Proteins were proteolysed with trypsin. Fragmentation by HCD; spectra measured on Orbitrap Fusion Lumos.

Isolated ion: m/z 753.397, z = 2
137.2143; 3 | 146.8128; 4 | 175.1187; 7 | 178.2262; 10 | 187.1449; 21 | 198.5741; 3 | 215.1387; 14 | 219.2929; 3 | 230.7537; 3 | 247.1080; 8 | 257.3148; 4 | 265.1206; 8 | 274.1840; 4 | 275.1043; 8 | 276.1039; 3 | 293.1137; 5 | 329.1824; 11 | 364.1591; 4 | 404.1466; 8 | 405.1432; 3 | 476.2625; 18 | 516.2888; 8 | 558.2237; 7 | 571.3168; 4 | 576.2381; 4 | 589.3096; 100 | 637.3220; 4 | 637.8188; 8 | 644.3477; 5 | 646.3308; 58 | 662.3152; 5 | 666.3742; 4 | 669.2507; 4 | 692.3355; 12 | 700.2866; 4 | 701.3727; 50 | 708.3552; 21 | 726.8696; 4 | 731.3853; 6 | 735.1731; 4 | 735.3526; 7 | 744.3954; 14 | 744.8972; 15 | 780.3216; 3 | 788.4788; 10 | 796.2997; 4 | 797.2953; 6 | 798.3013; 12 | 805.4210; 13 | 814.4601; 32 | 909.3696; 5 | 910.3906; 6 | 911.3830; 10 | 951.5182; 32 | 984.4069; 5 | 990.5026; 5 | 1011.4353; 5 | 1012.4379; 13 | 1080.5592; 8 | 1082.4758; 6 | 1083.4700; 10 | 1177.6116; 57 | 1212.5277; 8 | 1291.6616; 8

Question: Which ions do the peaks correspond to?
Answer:
175.1187,y1
516.2888,y5
644.3477,y6
701.3727,y7
814.4601,y8
951.5182,y9
476.2625,y9 2+
1080.5592,y10
1177.6116,y11
589.3096,y11 2+
1291.6616,y12
646.3308,y12 2+
215.1387,b2
329.1824,b3
692.3355,b6
805.4210,b7
990.5026,b9
637.3220,y12-H2O 2+
637.8188,y12-NH3 2+
187.1449,a2
744.3954,prec-H2O 2+
744.8972,prec-H2O 2+ iso1

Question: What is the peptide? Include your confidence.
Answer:
1. TLNPEHLGQGGVQR | 0.99

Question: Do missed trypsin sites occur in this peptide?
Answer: None were missed.